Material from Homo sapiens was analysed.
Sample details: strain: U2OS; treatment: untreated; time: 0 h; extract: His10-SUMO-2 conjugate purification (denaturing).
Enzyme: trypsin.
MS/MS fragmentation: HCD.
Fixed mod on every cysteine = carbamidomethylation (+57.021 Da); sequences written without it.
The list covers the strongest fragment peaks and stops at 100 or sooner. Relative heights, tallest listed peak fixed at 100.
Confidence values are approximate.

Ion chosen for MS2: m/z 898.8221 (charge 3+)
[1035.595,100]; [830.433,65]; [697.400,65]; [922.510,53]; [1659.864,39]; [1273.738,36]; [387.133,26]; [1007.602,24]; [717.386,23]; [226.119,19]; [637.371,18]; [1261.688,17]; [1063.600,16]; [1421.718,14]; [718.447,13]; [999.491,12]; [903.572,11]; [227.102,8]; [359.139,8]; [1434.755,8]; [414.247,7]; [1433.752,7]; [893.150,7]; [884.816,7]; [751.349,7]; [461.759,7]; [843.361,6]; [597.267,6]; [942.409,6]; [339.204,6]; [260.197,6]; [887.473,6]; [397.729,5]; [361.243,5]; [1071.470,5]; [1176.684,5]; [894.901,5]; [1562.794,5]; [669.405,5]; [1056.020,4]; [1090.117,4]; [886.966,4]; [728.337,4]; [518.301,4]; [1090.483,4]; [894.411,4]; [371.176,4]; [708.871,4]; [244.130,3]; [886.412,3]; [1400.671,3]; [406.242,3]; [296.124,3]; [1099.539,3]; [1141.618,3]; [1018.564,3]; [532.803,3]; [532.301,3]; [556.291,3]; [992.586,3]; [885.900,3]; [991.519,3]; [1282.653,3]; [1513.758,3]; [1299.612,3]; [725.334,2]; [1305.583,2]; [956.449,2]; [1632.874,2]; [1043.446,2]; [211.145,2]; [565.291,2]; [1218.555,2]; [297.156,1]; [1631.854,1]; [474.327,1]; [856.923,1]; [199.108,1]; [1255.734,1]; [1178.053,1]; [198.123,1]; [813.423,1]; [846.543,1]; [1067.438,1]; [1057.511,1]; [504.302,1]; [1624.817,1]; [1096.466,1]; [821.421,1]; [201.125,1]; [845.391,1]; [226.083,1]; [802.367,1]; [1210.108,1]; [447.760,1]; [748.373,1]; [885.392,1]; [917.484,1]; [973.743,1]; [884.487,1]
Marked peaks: 198.12 [PQ-28 internal], 199.11 [PE-28 internal], 211.15 [IP internal], 226.12 [PQ internal], 227.10 [PE internal], 260.20 [y2], 339.20 [PQI internal], 361.24 [y3], 371.18 [CPI internal], 387.13 [PEC internal], 397.73 [b7^2], 414.25 [b3], 461.76 [b8^2], 474.33 [y4], 518.30 [b9^2], 532.30 [y9^2], 532.80 [y9^2 iso1], 556.29 [PICGK internal], 597.27 [PECPI internal], 637.37 [y11^2], 669.41 [a6], 697.40 [b6], 708.87 [y12-17^2], 717.39 [y12^2], 718.45 [y6], 821.42 [y14-18^2], 830.43 [y14^2], 846.54 [y7], 886.97 [y15^2], 887.47 [y15^2 iso1], 893.15 [precursor-17^3], 903.57 [y8], 922.51 [b8], 1007.60 [a9], 1018.56 [b9-17], 1035.60 [b9], 1063.60 [y9], 1176.68 [y10], 1255.73 [y11-18], 1261.69 [b11], 1273.74 [y11], 1421.72 [b12], 1433.75 [y12], 1434.76 [y12 iso1], 1562.79 [y13], 1631.85 [b14], 1659.86 [y14]
Shortlist:
1) [Carbamyl]-TLRPSVPQIPECPICGKPFLTLK 0.99
Modifications: carbamylation on the N-terminus
Chemical formula: C121H200N32O33S2
Calculated mass: 2693.4397 Da
Intensity explained: 81%
Bond coverage: 16 of 22
Precursor neutral mass: 2693.444 Da
Order not fixed by the main ion series: T1-R3, P4-V6, P18-F19, L22-K23